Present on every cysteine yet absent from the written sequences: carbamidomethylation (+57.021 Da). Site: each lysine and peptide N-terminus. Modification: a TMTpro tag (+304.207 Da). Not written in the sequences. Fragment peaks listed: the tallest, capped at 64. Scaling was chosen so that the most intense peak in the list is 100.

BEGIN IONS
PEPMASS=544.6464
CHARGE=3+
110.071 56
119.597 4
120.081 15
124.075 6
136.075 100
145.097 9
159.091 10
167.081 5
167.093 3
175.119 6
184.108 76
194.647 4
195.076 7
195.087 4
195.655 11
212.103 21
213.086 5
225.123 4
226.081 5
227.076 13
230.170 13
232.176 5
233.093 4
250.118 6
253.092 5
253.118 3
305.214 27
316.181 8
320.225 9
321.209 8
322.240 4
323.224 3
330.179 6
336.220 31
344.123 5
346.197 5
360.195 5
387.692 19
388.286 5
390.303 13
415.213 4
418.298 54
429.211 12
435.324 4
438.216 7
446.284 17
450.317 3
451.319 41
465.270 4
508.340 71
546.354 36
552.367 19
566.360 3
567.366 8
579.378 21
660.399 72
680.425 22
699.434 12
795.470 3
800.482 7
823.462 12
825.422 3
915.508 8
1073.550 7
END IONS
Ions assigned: y1 (451.319), y2 (508.340), y3 (579.378), y4 (680.425), b1 (418.298), b2 (546.354), b3 (660.399), b4 (823.462), a1 (390.303), a4 (795.470), Imm-Y (136.075), intact tag (305.214)
Candidate sequences:
* IQNYETAGK - confident
Modifications: only the fixed ones; Formula: C60[13C]14H120N14[15N]4O22; Calculated mass: 1630.9176 Da; Bonds covered: 8 of 8; Protein match: Nestin (Nes, P21263); Protein positions: 548-556; Species: Rattus norvegicus; Observed mass: 1630.917 Da; Order not fixed by the main ion series: none

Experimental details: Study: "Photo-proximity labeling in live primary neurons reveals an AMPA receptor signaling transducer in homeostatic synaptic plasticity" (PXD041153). The sample under study is from Rattus norvegicus. The sample: material: primary neurons. enzyme=trypsin. Data were collected on Orbitrap Exploris 480. Fragments with a clear isotope pattern were recalculated as singly charged ions.